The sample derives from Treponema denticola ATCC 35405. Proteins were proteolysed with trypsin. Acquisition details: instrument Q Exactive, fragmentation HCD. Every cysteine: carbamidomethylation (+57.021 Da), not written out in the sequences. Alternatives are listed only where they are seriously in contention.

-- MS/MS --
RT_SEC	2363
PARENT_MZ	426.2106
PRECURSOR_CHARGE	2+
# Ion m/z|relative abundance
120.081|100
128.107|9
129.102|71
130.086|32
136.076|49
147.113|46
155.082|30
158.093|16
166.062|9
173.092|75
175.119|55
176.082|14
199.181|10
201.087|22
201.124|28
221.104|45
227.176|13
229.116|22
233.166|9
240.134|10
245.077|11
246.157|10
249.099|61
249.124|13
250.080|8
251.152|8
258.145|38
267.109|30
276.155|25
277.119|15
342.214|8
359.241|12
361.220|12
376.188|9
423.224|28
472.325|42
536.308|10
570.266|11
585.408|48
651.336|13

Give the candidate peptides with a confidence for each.
AEDLFEK (confident, 99%)

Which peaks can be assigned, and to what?
  120.081 imm. F
  129.102 y1-H2O+
  130.086 y1-NH3+
  147.113 y1+
  173.092 a2+
  201.087 b2+
  258.145 y2-H2O+
  276.155 y2+
  376.188 internal DLF
  423.224 y3+
  536.308 y4+
  651.336 y5+

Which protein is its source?
Cyclic nucleotide-binding protein (TDE_2617, Q73JF8), residues 214 to 220.

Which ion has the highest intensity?
Assignment for m/z 120.081: imm. F, i.e. the immonium ion of phenylalanine.